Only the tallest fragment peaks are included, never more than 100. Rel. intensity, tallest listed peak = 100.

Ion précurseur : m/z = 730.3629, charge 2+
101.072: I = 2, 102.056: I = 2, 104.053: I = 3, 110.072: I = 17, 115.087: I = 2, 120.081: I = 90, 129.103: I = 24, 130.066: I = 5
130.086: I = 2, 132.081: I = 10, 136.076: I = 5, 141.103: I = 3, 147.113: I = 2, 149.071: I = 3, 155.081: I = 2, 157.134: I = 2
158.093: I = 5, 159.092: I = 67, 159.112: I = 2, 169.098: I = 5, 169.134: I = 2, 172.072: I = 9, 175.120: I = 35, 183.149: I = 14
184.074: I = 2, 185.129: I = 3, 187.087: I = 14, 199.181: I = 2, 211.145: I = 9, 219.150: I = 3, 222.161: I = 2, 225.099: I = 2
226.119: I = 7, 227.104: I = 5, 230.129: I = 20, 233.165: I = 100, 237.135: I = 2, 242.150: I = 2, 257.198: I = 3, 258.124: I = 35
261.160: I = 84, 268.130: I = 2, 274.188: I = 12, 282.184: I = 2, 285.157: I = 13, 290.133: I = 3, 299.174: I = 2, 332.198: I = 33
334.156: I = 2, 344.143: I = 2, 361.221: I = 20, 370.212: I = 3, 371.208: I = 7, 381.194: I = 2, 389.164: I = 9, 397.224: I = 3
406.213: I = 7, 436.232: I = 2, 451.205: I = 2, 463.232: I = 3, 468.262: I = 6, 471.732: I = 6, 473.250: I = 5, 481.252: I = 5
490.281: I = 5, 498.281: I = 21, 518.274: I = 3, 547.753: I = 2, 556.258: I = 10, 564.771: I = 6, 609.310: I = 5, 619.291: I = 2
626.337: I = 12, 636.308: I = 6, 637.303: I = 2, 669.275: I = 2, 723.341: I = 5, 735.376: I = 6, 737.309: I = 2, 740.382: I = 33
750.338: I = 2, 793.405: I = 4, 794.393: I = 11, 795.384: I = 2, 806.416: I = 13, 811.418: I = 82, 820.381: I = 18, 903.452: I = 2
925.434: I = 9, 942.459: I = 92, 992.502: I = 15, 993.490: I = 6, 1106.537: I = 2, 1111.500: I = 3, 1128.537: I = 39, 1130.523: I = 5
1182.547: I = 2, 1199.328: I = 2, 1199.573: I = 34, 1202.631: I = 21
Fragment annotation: y1 +R at 175.120, y2 +V at 274.188, y3 +S at 361.221, y4 +H at 498.281, y5 +Q at 626.337, y6 +N at 740.382, y7 +A at 811.418, y7 2+ at 406.213, y8 +M at 942.459, y8 2+ at 471.732, y9 +W at 1128.537, y9 2+ at 564.771, y10 +A at 1199.573, b2 +FL at 261.160, b3 +A at 332.198, b4 +W at 518.274, y1-NH3 at 158.093, y4-NH3 at 481.252, y5-NH3 at 609.310, y7-H2O at 793.405, y7-NH3 at 794.393, y8-NH3 at 925.434, y9-NH3 at 1111.500, y9-NH3 2+ at 556.258, y10-NH3 at 1182.547, a2 at 233.165, a4 at 490.281, int LA-CO at 157.134, int LA at 185.129, int HS at 225.099, int AW-CO at 230.129, int AW at 258.124, int LAW at 371.208, int AWM at 389.164, int ANQH at 451.205, Imm-Q at 101.072, Imm-M at 104.053, Imm-H at 110.072, Imm-F at 120.081, Imm-W at 159.092
Proposed sequence: FLAWMANQHSVR
Match confidence: 99%
Other contenders: none found
Modifications: none
Explained intensity: 75%
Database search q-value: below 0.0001
Protein match: asparagine--tRNA ligase (NCU06457, Q7RYW2)
Order not shown by the fragments: F1-L2

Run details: Sample species: Neurospora crassa. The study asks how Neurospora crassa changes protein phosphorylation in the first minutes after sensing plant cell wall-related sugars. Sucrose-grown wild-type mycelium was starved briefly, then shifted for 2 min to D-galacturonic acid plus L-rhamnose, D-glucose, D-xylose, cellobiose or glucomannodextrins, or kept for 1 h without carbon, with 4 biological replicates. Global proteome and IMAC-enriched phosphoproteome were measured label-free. Experimental condition: strain: FGSC 2489; genotype: wild type; medium: Vogel's salts, pre-grown on 2% sucrose; treatment: D-xylose; dose: 2 mM; time: 2 minute. The proteins underwent trypsin digestion. The mass spectrometer was Q Exactive.